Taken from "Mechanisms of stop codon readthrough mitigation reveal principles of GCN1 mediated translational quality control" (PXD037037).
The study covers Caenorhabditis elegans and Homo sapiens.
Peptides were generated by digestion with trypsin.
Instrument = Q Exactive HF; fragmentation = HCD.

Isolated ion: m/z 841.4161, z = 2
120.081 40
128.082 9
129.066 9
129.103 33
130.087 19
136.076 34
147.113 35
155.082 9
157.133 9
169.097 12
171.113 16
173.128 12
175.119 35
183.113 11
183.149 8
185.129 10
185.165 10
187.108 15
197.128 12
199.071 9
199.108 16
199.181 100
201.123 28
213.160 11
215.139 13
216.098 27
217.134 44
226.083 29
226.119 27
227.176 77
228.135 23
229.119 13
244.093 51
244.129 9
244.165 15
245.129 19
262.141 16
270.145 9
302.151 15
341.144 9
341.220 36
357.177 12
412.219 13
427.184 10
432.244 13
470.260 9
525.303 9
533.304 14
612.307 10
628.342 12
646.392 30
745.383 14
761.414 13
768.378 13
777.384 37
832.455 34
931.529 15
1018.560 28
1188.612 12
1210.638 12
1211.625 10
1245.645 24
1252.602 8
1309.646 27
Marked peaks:
120.081  F immonium
129.066  b2+
175.119  y1+
226.119  b3+
302.151  int. PFG
357.177  int. ADLG
533.304  y5+
646.392  y6+
745.383  y15-CH4SO++
761.414  y7+
768.378  y15-H2O++
777.384  y15++
832.455  y8+
931.529  y9+
1018.560  y10+
1245.645  y13-CH4SO+
1252.602  y12+
1309.646  y13+
Best candidate: GAPFGSM[Oxidation]SVADLGSLTR
How sure: 0.99
Alternatives: none found
Modifications: oxidation on M7
Chemical formula: C71H116N20O25S
Precursor error: +2.1 ppm
Matched intensity: 30%
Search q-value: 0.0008
Protein: Paramyosin (unc-15, P10567)
Protein positions: 21-37
Residues the ladder does not order: G1-A2, S6-M7, G13-T16